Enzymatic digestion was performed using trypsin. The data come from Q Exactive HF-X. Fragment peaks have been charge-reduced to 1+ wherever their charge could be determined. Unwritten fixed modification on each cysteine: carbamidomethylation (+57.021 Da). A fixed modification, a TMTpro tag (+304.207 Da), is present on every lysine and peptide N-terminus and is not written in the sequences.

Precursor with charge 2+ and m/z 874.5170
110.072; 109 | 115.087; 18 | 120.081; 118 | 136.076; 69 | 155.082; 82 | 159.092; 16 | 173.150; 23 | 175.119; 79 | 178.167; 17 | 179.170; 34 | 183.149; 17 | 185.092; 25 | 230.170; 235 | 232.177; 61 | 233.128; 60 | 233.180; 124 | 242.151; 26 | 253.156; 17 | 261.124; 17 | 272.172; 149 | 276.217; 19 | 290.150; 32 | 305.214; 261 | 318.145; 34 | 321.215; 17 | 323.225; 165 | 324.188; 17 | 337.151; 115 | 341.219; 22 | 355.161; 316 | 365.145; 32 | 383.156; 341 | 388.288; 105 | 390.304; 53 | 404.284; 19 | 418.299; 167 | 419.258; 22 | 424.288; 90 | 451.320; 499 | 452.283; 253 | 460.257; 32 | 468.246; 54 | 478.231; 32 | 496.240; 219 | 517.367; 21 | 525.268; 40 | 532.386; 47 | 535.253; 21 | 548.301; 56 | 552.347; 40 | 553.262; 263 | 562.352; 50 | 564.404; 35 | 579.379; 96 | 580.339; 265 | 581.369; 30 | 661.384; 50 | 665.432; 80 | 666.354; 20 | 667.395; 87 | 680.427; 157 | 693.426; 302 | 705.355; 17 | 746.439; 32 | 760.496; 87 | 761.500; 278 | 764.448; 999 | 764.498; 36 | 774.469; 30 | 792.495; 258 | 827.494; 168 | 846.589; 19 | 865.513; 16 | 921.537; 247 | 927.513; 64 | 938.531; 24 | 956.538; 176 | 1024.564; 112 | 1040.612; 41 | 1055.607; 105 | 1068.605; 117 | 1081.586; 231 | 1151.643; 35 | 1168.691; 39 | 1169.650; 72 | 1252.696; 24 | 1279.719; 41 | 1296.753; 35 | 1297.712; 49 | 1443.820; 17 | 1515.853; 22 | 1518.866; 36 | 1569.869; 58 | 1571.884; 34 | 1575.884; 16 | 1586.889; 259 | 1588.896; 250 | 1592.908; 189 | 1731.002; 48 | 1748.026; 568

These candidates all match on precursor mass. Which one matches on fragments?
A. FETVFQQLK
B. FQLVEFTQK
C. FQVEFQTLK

Which one? B, FQLVEFTQK. Series b and y, matched ions: 5 for A, 16 for B and 7 for C.

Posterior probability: 99%
Assignments: 451.320 y(1)+; 579.379 y(2)+; 680.427 y(3)+; 827.494 y(4)+; 956.538 y(5)+; 1055.607 y(6)+; 1168.691 y(7)+; 1296.753 y(8)+; 452.283 b(1)+; 580.339 b(2)+; 693.426 b(3)+; 792.495 b(4)+; 921.537 b(5)+; 1068.605 b(6)+; 1169.650 b(7)+; 1297.712 b(8)+; 562.352 y(2)-NH3+; 938.531 y(5)-H2O+; 1151.643 b(7)-H2O+; 424.288 a(1)+; 552.347 a(2)+; 665.432 a(3)+; 764.498 a(4)+; 1040.612 a(6)+; 865.513 p-H2O++; 1748.026 p+; 341.219 int. QLV; 120.081 immonium F; 305.214 tag ion